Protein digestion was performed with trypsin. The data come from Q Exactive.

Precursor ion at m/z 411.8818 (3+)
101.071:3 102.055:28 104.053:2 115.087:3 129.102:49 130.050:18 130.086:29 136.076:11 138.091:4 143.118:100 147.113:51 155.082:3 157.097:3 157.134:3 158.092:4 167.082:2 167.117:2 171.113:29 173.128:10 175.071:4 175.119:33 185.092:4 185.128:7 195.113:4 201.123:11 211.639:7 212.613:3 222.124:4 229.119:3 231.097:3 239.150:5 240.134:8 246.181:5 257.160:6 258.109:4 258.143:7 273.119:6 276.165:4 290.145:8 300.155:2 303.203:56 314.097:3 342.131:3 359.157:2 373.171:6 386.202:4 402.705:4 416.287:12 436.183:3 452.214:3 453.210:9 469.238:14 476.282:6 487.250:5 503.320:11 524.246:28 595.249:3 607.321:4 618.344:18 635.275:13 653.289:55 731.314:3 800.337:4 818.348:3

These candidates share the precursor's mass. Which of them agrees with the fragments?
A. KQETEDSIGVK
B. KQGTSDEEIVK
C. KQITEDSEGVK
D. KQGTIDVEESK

Choice A (KQETEDSIGVK).

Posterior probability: 99%
Interpreted peaks:
- 101.071: Imm-Q
- 102.055: Imm-E
- 129.102: y1-H2O
- 130.086: y1-NH3
- 147.113: y1
- 185.092: b3-NH3++
- 239.150: b2-H2O
- 240.134: b2-NH3
- 246.181: y2
- 257.160: b2
- 258.143: int(SIG)
- 303.203: y3
- 359.157: int(QET)
- 373.171: int(DSIG)
- 386.202: b3
- 416.287: y4
- 469.238: b4-H2O
- 487.250: b4
- 503.320: y5
- 618.344: y6
- 731.314: b6
- 800.337: b7-H2O
- 818.348: b7